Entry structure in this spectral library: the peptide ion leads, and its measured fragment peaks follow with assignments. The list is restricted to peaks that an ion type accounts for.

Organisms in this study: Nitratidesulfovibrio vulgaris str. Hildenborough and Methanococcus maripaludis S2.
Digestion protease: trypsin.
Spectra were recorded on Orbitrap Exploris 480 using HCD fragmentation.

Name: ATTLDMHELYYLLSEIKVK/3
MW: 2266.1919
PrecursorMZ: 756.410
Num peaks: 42
129.103 28 y1-H2O
130.087 5 y1-NH3
136.076 100 immonium Y
145.098 24 a2
147.114 10 y1
173.093 19 b2
201.124 7 internal-LS
242.188 6 internal-IK
246.181 7 y2
249.161 6 internal-LY-CO
256.130 21 b3-H2O
277.155 5 internal-LY
330.168 13 internal-TLD
374.279 18 y3
408.761 8 y7 2+
443.251 6 internal-LLSE
487.362 19 y4
513.179 5 internal-DMHE
546.841 5 y9 2+
588.281 6 b10 2+
616.405 15 y5
660.801 5 b11-H2O 2+
703.438 93 y6
816.524 72 y7
817.971 12 y13 2+
883.490 7 y14 2+
883.985 9 y14 2+ M+1
899.396 17 b8
929.609 31 y8
940.999 13 y15 2+
941.501 20 y15 2+ M+1
997.538 10 y16 2+
1012.482 30 b9
1039.539 5 y17-NH3 2+
1048.070 29 y17 2+
1092.675 23 y9
1175.546 49 b10
1255.740 11 y10
1338.613 29 b11
1368.834 7 y11
1451.692 9 b12
1497.876 5 y12
Probability: 0.99

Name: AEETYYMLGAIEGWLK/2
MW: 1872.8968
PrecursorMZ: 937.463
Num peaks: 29
102.056 8 immonium E
129.103 30 y1-H2O
136.076 24 immonium Y
147.114 11 y1
159.093 7 immonium W
173.093 19 a2
201.088 41 b2
260.199 12 y2
330.132 18 b3
376.152 7 internal-ETY-H2O
394.162 6 internal-ETY
413.168 22 b4-H2O
431.179 16 b4
446.280 8 y3
503.299 32 y4
566.246 10 a5
576.230 18 b5-H2O
594.242 8 b5
632.345 25 y5
739.298 7 b6-H2O
745.432 16 y6
757.301 9 b6
816.469 16 y7
873.489 100 y8
986.571 58 y9
1117.611 67 y10
1280.679 76 y11
1443.749 19 y12
1544.786 10 y13
Probability: 0.99